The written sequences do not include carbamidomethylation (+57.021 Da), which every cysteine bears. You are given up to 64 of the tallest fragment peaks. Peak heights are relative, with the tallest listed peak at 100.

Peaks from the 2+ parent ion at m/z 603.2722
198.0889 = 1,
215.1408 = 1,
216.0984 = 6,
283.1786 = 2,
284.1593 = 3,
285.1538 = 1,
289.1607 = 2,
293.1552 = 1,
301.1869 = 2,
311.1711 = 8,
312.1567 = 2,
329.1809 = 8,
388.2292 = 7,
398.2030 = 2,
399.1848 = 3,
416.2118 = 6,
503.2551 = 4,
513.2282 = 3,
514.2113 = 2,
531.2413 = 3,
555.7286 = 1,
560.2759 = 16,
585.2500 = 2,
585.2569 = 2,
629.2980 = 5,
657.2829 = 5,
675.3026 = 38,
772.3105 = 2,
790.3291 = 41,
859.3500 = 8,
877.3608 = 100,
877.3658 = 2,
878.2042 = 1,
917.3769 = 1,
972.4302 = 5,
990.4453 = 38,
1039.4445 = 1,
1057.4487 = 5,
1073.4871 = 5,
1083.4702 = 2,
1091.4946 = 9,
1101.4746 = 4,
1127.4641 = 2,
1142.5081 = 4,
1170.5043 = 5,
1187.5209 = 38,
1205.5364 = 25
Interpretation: NTLSDN(+0.98)GDVNR
Chance of being right: 99%
Chemical formula: C46H76N16O22
Monoisotopic mass: 1204.5320 Da
Bond coverage: 9 of 10
Protein match: Nucleotidyl transferase domain-containing protein (Amuc_0031, B2UL89)
Species: Akkermansia muciniphila
Observed mass: 1204.530 Da
Order taken from the database: N10-R11
Labelled peaks: y(2) at 289.1607, y(3) at 388.2292, y(4) at 503.2551, y(5) at 560.2759, y(6) at 675.3026, y(7) at 790.3291, y(8) at 877.3658, y(9) at 990.4453, y(10) at 1091.4946, b(2) at 216.0984, b(3) at 329.1809, b(4) at 416.2118, b(5) at 531.2413, b(9) at 917.3769, y(8)-H2O at 859.3500, y(9)-H2O at 972.4302, y(10)-H2O at 1073.4871, b(2)-H2O at 198.0889, b(3)-H2O at 311.1711, b(3)-NH3 at 312.1567, b(4)-H2O at 398.2030, b(4)-NH3 at 399.1848, b(5)-H2O at 513.2282, b(5)-NH3 at 514.2113, a(3) at 301.1869, prec at 1205.5364

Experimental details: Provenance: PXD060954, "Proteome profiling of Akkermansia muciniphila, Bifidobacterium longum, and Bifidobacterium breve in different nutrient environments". Biological source: Akkermansia muciniphila ATCC BAA-835. Sample conditions: strain: ATCC BAA-835; treatment: monoculture; medium: BHI base medium; material: cell pellet; time: 24 h. The proteins had been digested by trypsin. Tandem mass spectra were obtained on timsTOF Pro.